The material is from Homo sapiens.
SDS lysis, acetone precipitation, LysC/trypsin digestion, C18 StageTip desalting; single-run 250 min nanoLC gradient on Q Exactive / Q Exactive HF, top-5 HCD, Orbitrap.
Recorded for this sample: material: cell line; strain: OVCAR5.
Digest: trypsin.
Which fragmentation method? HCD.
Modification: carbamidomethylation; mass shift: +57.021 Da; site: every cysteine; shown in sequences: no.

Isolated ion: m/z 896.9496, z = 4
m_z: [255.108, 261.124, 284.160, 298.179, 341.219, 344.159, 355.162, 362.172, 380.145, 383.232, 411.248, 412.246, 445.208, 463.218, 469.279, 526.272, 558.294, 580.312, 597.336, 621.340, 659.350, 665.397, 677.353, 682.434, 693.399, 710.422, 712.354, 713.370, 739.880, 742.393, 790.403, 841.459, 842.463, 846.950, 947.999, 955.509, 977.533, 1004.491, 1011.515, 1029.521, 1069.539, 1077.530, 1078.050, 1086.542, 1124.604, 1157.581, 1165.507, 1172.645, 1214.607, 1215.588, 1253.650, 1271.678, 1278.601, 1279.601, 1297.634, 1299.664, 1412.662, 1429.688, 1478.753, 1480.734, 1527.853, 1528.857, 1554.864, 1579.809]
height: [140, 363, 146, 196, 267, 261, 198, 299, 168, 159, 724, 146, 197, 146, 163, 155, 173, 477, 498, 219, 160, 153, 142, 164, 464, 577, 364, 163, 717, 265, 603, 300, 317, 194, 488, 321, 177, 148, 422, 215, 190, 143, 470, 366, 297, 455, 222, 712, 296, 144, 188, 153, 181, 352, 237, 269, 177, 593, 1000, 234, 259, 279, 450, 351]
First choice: IVQTYHVNMAGTNPYTTITPQEINGKWDHVR at M+1, probability 0.80 or IVQTYHVNMAGTN(+0.98)PYTTITPQEINGKWDHVR, probability 0.10
The extra dalton could be deamidation or an isotope peak.
Protein match: Alpha-actinin-1 (ACTN1, P12814)
Measured neutral mass: 3583.769 Da (M+1 peak)
Annotated peaks (top candidate):
y3	411.248
y4	526.272
y5	712.354
y8	1011.515
y9	1124.604
y10	1253.650
y12	1478.753
y12^2	739.880
y13	1579.809
y13^2	790.403
y14^2	846.950
y16^2	947.999
y17^2	1029.521
y18^2	1078.050
b3	341.219
b6	742.393
b7	841.459
b8	955.509
b9	1086.542
b10	1157.581
b11	1214.607
b13	1429.688
y18-NH3^2	1069.539
b12-H2O	1297.634
b13-NH3	1412.662
internal-PY	261.124
internal-AGTN	344.159
internal-PQE	355.162
internal-PYT	362.172
internal-PYTT	463.218
internal-PYTTIT	677.353
b7 isotope	842.463